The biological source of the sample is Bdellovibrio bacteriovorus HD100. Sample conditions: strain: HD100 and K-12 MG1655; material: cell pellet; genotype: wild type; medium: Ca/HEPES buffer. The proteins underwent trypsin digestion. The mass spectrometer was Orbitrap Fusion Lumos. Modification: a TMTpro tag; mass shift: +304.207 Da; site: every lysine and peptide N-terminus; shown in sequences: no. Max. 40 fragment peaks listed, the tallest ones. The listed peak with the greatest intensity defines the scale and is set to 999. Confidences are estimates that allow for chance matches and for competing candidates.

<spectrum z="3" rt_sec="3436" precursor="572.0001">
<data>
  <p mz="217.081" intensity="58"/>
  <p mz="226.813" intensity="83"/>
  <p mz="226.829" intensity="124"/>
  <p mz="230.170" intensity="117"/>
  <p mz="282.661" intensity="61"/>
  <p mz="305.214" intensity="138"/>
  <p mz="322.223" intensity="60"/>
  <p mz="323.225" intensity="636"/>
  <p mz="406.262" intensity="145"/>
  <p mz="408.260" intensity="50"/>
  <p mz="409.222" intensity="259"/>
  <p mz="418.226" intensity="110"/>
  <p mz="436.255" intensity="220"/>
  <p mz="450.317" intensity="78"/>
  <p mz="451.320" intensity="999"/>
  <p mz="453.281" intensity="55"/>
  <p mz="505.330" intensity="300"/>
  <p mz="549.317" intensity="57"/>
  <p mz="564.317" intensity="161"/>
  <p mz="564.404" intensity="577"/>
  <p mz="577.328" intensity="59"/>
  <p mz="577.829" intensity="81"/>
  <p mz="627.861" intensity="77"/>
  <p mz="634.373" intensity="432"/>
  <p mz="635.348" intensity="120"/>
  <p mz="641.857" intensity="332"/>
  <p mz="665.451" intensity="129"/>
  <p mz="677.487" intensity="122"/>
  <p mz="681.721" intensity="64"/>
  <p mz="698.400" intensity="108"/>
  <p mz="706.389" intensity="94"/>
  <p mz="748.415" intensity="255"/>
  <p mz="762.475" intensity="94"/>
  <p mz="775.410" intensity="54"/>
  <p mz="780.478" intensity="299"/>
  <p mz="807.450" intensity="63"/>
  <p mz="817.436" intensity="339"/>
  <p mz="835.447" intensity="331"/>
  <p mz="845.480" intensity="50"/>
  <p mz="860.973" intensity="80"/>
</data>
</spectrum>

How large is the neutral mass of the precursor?
It is 1712.978 Da, since (m/z − 1.00728) × 3 gives that value.

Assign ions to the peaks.
y1+ +K (451.320) | y2+ +L (564.404) | y3+ +T (665.451) | y4+ +D (780.478) | b1+ +T (406.262) | b2+ +V (505.330) | b3+ +E (634.373) | b4+ +N (748.415) | b5+ +S (835.447) | y4-H2O+ (762.475) | b5-H2O+ (817.436) | a5+ (807.450) | int DT (217.081) | tag ion (305.214)

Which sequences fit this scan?
TVENSVDTLK [almost certain, 99%]

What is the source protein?
Glutamyl-tRNA(Gln) amidotransferase subunit A (gatA, Q6MRL7), residues 278 to 287.

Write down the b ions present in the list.
b1, b2, b3, b4 and b5.

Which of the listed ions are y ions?
y1, y2, y3 and y4.